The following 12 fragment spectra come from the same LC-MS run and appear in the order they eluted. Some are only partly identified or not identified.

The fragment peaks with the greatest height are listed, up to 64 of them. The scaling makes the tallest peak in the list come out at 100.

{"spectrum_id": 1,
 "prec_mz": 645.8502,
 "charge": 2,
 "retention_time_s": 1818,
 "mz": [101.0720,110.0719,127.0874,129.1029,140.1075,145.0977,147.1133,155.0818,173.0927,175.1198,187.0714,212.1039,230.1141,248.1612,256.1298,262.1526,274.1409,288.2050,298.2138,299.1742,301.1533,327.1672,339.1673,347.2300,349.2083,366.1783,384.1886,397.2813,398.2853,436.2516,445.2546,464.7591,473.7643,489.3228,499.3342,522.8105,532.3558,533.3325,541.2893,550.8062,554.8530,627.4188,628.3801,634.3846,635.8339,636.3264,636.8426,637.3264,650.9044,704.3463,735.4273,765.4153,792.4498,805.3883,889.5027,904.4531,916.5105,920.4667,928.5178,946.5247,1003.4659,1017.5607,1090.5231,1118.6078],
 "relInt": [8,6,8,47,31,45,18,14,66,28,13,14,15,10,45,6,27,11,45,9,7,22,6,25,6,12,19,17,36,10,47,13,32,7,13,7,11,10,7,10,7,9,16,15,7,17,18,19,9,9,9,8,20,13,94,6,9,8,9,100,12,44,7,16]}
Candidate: TATAGPGTTK(prop)TTK
Confidence: 0.90
Lower-ranked matches: nothing close
Mods: propionylation on K10
Monoisotopic mass: 1289.6827 Da
Intensity explained: 63%
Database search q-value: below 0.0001
Protein match: Microtubule-associated protein 1B (MAP1B, P46821)
Precursor neutral mass: 1289.686 Da
Fragment matches:
- y9, 946.52
- y8, 889.50
- b2, 173.09
- y1-H2O, 129.10
- y8 2+, 445.25
- a2, 145.10
- b3-H2O, 256.13
- y10, 1017.56
- y9 2+, 473.76
- b3, 274.14
- b4-H2O, 327.17
- y7, 792.45
- b5-H2O, 384.19
- parent-H2O 2+, 636.84
- y1, 147.11
- y11, 1118.61
- int. TAG, 230.11
- y5, 634.38
- b2-H2O, 155.08
- int. GPG, 212.10
- y9-H2O 2+, 464.76
- y11-H2O 2+, 550.81
- y4, 533.33
- y2, 248.16
- y8-H2O 2+, 436.25
- y6, 735.43
- y9-H2O, 928.52
- int. ATAG, 301.15
- y3, 349.21

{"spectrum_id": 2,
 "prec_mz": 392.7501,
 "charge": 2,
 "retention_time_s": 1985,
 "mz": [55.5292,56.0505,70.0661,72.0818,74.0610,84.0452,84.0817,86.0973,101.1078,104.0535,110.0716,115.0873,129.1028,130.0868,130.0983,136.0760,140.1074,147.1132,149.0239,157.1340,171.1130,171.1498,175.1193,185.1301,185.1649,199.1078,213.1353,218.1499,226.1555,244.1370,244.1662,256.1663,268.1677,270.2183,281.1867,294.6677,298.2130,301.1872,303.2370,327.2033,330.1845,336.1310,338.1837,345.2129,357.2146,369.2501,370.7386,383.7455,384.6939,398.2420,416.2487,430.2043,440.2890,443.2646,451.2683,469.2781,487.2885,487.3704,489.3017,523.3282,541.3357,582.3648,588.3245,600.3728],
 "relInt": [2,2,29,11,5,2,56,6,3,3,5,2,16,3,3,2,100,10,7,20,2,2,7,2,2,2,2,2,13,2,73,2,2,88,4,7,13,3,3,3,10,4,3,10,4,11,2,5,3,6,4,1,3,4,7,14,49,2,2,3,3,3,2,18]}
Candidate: K(prop)LAATPK
Confidence: 0.85
Lower-ranked matches: nothing close
Mods: propionylation on K1
Monoisotopic mass: 783.4854 Da
Intensity explained: 70%
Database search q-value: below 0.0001
Protein match: Histone H1.0 (H1-0, P07305)
Precursor neutral mass: 783.486 Da
Fragment matches:
- a2, 270.22
- y2, 244.17
- Imm-K-NH3, 84.08
- y5, 487.29
- Imm-P, 70.07
- a1, 157.13
- y6, 600.37
- y1-H2O, 129.10
- y5-H2O, 469.28
- y2-H2O, 226.16
- b2, 298.21
- b3, 369.25
- y1, 147.11
- y3, 345.21
- Imm-L/I, 86.10
- y4-H2O, 398.24
- parent-H2O 2+, 383.75
- Imm-T, 74.06
- y4, 416.25
- int. LAAT, 357.21
- b2-NH3, 281.19
- y1-NH3, 130.09
- b5, 541.34
- y3-H2O, 327.20
- y6-H2O, 582.36
- Imm-K, 101.11
- b5-H2O, 523.33
- b4, 440.29
- int. LAA, 256.17
- int. TP, 199.11
- int. LA, 185.13
- int. TP-CO, 171.11

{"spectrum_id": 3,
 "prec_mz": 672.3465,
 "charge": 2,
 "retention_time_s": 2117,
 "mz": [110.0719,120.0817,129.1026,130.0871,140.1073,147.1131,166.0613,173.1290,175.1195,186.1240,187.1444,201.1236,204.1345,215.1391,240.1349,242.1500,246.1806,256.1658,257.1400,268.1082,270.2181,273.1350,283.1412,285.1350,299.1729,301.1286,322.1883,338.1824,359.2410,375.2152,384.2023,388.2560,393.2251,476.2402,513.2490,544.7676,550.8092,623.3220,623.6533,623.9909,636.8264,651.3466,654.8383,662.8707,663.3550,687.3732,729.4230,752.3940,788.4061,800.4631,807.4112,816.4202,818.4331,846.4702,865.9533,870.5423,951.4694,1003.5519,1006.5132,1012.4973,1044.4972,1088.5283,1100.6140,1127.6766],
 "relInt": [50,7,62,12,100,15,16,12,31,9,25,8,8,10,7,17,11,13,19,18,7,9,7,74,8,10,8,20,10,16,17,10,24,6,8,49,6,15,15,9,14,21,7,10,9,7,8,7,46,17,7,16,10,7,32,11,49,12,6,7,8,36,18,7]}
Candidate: AK(prop)HYHK(prop)EYR
Confidence: 0.90
Lower-ranked matches: nothing close
Mods: propionylation on K2 and propionylation on K6
Monoisotopic mass: 1342.6782 Da
Intensity explained: 33%
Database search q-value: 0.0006
Protein match: Large ribosomal subunit protein uL30 (RPL7, P18124)
Precursor neutral mass: 1342.678 Da
Fragment matches:
- Imm-H, 110.07
- y7 2+, 544.77
- y6, 951.47
- y5, 788.41
- y7, 1088.53
- y1, 175.12
- b3, 393.23
- y4, 651.35
- y2, 338.18
- b3-H2O, 375.22
- y8 2+, 636.83
- b2, 256.17
- b7, 1006.51
- y6 2+, 476.24

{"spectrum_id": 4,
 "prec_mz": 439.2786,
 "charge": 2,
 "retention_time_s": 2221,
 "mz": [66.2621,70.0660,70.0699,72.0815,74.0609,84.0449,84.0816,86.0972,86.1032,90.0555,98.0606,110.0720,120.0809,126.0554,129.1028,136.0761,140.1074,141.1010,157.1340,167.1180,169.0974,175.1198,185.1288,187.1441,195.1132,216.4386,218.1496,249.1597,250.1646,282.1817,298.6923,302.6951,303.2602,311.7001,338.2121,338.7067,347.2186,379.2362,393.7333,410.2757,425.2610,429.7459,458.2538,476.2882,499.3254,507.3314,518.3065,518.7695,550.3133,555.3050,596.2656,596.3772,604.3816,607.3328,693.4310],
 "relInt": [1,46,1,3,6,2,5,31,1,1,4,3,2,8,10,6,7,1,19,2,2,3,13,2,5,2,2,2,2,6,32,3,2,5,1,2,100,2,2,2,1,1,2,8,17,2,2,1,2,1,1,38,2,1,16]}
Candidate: LAPPPKK(prop)A
Confidence: 0.45
Lower-ranked matches: LAPPPK(prop)KA 0.45
The fragments leave the site open.
Protein match: Astrocytic phosphoprotein PEA-15 (PEA15, Q15121)
Precursor neutral mass: 876.543 Da
Fragment matches (first sequence):
- y6 2+, 347.22
- Imm-P, 70.07
- y5, 596.38
- y5 2+, 298.69
- Imm-L/I, 86.10
- a2, 157.13
- y4, 499.33
- y6, 693.43
- b2, 185.13
- b5, 476.29
- b3, 282.18
- Imm-K-NH3, 84.08
- int. PP, 195.11
- b6 2+, 302.70
- int. PPKK(prop), 507.33
- b2-H2O, 167.12
- y6-NH3 2+, 338.71
- b6, 604.38
- y4 2+, 250.16
- int. PKK(prop), 410.28
- int. AP, 169.10
- b4, 379.24
- int. AP-CO, 141.10
- y1, 90.06

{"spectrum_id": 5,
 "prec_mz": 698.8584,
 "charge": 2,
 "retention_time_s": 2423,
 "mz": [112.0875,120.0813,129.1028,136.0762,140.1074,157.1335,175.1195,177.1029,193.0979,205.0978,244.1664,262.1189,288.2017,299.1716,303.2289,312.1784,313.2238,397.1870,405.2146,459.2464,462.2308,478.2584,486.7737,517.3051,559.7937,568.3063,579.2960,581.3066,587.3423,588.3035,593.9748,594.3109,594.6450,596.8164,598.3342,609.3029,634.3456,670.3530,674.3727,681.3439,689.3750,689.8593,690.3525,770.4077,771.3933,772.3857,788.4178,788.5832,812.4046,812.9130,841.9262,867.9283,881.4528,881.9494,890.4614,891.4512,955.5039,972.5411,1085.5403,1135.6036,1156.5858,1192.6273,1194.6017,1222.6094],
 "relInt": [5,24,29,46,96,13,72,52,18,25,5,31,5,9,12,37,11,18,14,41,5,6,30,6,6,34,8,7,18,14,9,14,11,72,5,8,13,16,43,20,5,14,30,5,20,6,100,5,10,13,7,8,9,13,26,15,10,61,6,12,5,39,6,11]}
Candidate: GFGYK(prop)NSKFHR
Confidence: 0.90
Lower-ranked matches: nothing close
Mods: propionylation on K5
Monoisotopic mass: 1395.7048 Da
Intensity explained: 68%
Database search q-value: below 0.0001
Protein match: Peptidyl-prolyl cis-trans isomerase B (PPIB, P23284)
Precursor neutral mass: 1395.702 Da
Fragment matches:
- y6, 788.42
- y1, 175.12
- y9 2+, 596.82
- y7, 972.54
- a2, 177.10
- Imm-Y, 136.08
- y5, 674.37
- y3, 459.25
- y9, 1192.63
- y2, 312.18
- y8 2+, 568.31
- b3, 262.12
- parent-NH3 2+, 690.35
- y7 2+, 486.77
- b2, 205.10
- Imm-F, 120.08
- y6-NH3, 771.39
- y4, 587.34
- y10 2+, 670.35
- parent-H2O 2+, 689.86
- int. GYK(prop), 405.21
- y9-NH3 2+, 588.30
- y8, 1135.60
- b10, 1222.61
- int. K(prop)N, 299.17
- b5, 609.30
- a5, 581.31
- y8-NH3 2+, 559.79
- y7-NH3 2+, 478.26
- a10, 1194.60
- b9, 1085.54
- Imm-R-NH3, 112.09
- y6-H2O, 770.41

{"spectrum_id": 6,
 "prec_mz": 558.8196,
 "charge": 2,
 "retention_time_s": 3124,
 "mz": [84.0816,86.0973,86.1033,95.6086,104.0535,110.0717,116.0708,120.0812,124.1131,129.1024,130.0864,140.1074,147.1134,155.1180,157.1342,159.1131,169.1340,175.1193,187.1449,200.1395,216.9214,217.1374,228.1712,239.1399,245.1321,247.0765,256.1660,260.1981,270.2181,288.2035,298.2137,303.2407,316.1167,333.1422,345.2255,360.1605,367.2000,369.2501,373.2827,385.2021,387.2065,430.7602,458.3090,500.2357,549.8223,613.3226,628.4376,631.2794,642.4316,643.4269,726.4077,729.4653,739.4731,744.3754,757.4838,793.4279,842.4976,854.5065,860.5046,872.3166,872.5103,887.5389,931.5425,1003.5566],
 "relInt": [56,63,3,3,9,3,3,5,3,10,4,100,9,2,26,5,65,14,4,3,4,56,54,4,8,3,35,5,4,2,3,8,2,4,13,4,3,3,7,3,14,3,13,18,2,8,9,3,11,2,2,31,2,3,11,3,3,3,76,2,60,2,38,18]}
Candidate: LMDEAK(prop)ILK
Confidence: 0.90
Lower-ranked matches: nothing close
Mods: propionylation on K6
Monoisotopic mass: 1115.6260 Da
Intensity explained: 38%
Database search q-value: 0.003
Protein match: Lymphokine-activated killer T-cell-originated protein kinase (PBK, Q96KB5)
Precursor neutral mass: 1115.625 Da
Fragment matches:
- Imm-L/I, 86.10
- y7, 872.51
- Imm-K-NH3, 84.08
- a2, 217.14
- int. DEAK(prop), 500.24
- y8, 1003.56
- y6, 757.48
- y1-H2O, 129.10
- Imm-M, 104.05
- y5, 628.44
- y1, 147.11
- b2, 245.13
- y3, 373.28
- y2, 260.20
- y1-NH3, 130.09
- b3, 360.16
- int. AK(prop)I, 369.25
- y7-H2O, 854.51
- int. DEA, 316.12
- parent-H2O 2+, 549.82
- y6-H2O, 739.47

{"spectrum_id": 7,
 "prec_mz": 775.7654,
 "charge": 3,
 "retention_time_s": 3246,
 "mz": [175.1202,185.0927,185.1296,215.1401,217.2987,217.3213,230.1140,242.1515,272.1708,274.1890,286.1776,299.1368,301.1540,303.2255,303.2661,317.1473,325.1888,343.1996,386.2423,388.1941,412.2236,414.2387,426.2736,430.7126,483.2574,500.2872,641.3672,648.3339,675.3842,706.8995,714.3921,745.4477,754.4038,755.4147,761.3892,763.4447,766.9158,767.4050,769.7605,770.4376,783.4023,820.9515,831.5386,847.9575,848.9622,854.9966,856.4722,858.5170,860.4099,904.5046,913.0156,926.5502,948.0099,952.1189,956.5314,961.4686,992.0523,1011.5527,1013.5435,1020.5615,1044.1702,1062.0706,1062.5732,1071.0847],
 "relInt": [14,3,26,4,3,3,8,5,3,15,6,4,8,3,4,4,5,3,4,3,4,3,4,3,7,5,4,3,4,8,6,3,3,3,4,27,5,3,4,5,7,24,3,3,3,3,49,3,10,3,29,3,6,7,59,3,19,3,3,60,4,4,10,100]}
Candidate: AITGASLADIMAK(prop)RNQKPEVR
Confidence: 0.65
Lower-ranked matches: AITGASLADIMAKRNQK(prop)PEVR 0.25
The fragments leave the site open.
Protein match: Large ribosomal subunit protein eL24 (RPL24, P83731)
Precursor neutral mass: 2324.274 Da
Fragment matches (first sequence):
- y19 2+, 1071.08
- y18 2+, 1020.56
- y16 2+, 956.53
- y14 2+, 856.47
- y15 2+, 913.02
- y12 2+, 763.44
- b2, 185.13
- y13 2+, 820.95
- y17 2+, 992.05
- y2, 274.19
- y1, 175.12
- y19-NH3 2+, 1062.57
- y11 2+, 706.90
- int. TGA, 230.11
- b6-H2O, 483.26
- b3, 286.18
- y16-NH3 2+, 948.01
- y19 3+, 714.39
- y4, 500.29
- b4-H2O, 325.19
- a5, 386.24
- int. TGAS, 317.15
- y19-H2O 2+, 1062.07
- parent-H2O 3+, 769.76
- int. IT, 215.14
- y18-H2O 2+, 1011.55
- b4, 343.20
- y14-NH3 2+, 847.96
- b17-H2O 2+, 904.50
- b5, 414.24

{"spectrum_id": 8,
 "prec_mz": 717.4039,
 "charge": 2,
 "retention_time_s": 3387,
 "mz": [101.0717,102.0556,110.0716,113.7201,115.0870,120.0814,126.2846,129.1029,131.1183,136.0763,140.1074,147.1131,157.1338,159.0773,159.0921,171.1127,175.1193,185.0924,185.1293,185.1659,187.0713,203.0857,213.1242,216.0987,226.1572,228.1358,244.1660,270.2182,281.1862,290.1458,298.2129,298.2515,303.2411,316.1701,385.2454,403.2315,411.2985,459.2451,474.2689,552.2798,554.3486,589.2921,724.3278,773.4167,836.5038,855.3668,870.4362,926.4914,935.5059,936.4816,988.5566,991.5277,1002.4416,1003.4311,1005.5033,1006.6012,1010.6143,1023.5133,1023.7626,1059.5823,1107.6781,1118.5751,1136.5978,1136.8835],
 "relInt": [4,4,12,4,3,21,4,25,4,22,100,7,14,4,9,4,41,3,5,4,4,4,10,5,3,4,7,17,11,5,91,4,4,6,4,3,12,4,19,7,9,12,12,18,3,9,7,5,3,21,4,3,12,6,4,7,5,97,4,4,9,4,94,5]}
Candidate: LK(prop)ISYK(prop)DALDR
Confidence: 0.90
Lower-ranked matches: nothing close
Mods: propionylation on K2 and propionylation on K6
Monoisotopic mass: 1432.7926 Da
Intensity explained: 57%
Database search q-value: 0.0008
Protein match: Plectin (PLEC, Q15149)
Precursor neutral mass: 1432.793 Da
Fragment matches:
- y8, 1023.51
- y9, 1136.60
- b2, 298.21
- y1, 175.12
- Imm-Y, 136.08
- y7, 936.48
- y4, 474.27
- y6, 773.42
- a2, 270.22
- int. AL-CO, 157.13
- b3, 411.30
- y5, 589.29
- b2-NH3, 281.19
- int. AL, 185.13
- y2, 290.15
- int. DA-CO, 159.08
- int. DA, 187.07
- int. K(prop)IS, 385.25
- y8-H2O, 1005.50
- y3, 403.23

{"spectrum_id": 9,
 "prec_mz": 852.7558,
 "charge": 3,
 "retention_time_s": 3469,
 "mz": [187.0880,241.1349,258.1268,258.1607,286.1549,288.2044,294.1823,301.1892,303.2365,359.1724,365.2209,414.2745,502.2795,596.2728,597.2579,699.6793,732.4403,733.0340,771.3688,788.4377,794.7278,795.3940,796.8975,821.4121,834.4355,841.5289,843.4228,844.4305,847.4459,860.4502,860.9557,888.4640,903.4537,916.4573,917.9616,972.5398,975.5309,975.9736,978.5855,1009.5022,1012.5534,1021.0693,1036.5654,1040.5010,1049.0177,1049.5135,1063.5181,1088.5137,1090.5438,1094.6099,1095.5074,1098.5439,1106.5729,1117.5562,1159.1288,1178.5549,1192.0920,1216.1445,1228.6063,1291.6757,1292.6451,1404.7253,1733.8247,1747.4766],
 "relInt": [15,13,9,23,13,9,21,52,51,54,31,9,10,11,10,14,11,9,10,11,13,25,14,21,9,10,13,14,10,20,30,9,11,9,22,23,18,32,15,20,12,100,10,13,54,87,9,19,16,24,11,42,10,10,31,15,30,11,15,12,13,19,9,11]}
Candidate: TAWVFDDK(prop)YKRPGYGAYDAFK isolated at M+2
Confidence: 0.20
Lower-ranked matches: TAWVFDDKYK(prop)RPGYGAYDAFK isolated at M+2 0.15
The fragments leave the site open.
Precursor neutral mass: 2555.246 Da (M+2 peak)
Fragment matches (first sequence):
- y17 2+ iso1, 1049.51
- b3, 359.17
- y17 2+, 1049.02
- y18 2+, 1098.54
- y3, 365.22
- y14 2+ iso1, 860.96
- y15 2+, 917.96
- y2, 294.18
- y14 2+, 860.45
- y10, 1088.51
- b10-H2O, 1292.65
- y17-NH3 2+, 1040.50
- y19 3+, 794.73
- y7, 771.37

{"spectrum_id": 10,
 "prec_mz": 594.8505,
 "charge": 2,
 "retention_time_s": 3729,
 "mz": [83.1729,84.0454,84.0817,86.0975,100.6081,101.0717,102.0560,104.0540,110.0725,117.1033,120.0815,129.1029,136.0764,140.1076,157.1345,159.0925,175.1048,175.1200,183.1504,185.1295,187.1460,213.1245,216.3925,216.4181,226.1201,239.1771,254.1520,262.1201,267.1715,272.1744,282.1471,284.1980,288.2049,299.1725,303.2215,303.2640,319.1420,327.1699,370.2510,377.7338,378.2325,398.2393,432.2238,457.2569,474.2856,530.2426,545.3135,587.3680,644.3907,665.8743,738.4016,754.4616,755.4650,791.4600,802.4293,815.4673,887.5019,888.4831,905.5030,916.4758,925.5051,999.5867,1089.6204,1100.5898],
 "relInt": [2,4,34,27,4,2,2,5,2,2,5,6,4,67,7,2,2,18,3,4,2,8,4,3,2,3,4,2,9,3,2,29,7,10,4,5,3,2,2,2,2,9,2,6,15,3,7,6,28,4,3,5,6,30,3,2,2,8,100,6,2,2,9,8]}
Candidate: VK(prop)NFGIWLR
Confidence: 0.90
Lower-ranked matches: nothing close
Mods: propionylation on K2
Monoisotopic mass: 1187.6815 Da
Intensity explained: 58%
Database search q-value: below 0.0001
Protein match: Large ribosomal subunit protein eL20 (RPL18A, Q02543)
Precursor neutral mass: 1187.686 Da
Fragment matches:
- y7, 905.50
- y6, 791.46
- b2, 284.20
- y5, 644.39
- Imm-L/I, 86.10
- y1, 175.12
- y3, 474.29
- int. K(prop)N, 299.17
- b3, 398.24
- b2-NH3, 267.17
- y8, 1089.62
- y7-NH3, 888.48
- b4, 545.31
- y2, 288.20
- y3-NH3, 457.26
- y4, 587.37
- Imm-F, 120.08
- int. NFG, 319.14
- int. NFGI, 432.22
- int. NF, 262.12
- a3, 370.25
- Imm-W, 159.09

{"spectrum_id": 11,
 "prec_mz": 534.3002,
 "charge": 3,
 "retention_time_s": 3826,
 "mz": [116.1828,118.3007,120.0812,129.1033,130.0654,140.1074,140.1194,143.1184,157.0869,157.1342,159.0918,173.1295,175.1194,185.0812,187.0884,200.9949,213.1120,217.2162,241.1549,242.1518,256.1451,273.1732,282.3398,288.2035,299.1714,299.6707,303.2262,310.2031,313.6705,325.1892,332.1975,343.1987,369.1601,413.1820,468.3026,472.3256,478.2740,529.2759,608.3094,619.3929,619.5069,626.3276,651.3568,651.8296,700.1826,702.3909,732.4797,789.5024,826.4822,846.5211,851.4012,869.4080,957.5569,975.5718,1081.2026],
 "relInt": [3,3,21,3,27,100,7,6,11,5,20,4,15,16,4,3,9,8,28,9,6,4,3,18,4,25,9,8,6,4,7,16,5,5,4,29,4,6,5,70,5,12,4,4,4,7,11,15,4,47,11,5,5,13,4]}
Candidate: K(prop)GTPWEGGLFK(prop)LR
Confidence: 0.55
Lower-ranked matches: (prop)-KGTPWEGGLFK(prop)LR 0.35
The fragments leave the site open.
Protein match: SUMO-conjugating enzyme UBC9 (UBE2I, P63279)
Precursor neutral mass: 1599.879 Da
Fragment matches (first sequence):
- y4, 619.39
- y7, 846.52
- y3, 472.33
- Imm-F, 120.08
- Imm-W, 159.09
- y2, 288.20
- b3, 343.20
- y6, 789.50
- y1, 175.12
- y8, 975.57
- b5, 626.33
- y5, 732.48
- b8-H2O, 851.40
- b2, 242.15
- y4 2+, 310.20
- int. FK(prop), 332.20
- b5 2+, 313.67
- a1, 157.13
- b8, 869.41
- y8-H2O, 957.56
- int. PWE, 413.18
- b3-H2O, 325.19

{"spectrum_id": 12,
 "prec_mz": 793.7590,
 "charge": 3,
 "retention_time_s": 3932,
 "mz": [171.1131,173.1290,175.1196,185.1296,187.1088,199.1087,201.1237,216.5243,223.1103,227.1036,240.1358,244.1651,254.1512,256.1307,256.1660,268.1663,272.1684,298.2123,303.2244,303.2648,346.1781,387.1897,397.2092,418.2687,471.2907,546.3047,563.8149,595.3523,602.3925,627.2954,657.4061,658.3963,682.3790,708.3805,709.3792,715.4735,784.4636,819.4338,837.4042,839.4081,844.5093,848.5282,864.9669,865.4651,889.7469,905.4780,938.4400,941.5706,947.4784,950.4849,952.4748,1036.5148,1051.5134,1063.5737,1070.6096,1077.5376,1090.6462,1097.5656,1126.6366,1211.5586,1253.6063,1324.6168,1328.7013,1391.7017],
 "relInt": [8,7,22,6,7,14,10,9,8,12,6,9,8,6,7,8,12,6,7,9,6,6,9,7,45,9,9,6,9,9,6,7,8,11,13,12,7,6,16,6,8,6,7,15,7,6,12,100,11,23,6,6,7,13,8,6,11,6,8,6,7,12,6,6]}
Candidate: VSSFEEKMISDAIPELK(prop)ASIK isolated at M+1
Confidence: 0.85
Lower-ranked matches: nothing close
Mods: propionylation on K17
Monoisotopic mass: 2377.2451 Da
Intensity explained: 39%
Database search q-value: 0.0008
Protein match: Malate dehydrogenase, mitochondrial (MDH2, P40926)
Precursor neutral mass: 2378.255 Da (M+1 peak)
Fragment matches:
- y8, 941.57
- y8 2+, 471.29
- b12, 1324.62
- b8, 938.44
- y6, 715.47
- y4-NH3 2+, 201.12
- b11 2+, 627.30
- y5, 602.39
- int. DAIP, 397.21
- y7, 844.51
- int. PELK(prop)AS, 682.38
- y4, 418.27
- b2, 187.11
- b9, 1051.51
- int. EEK, 387.19
- int. PELK(prop)A, 595.35
- b3-H2O, 256.13

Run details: Biological source: Homo sapiens. Recorded for this sample: strain: U2OS; material: cells (histone gel bands from total extract). Proteolysis was carried out with trypsin. Fragmentation was carried out by HCD, with Q Exactive HF as the instrument.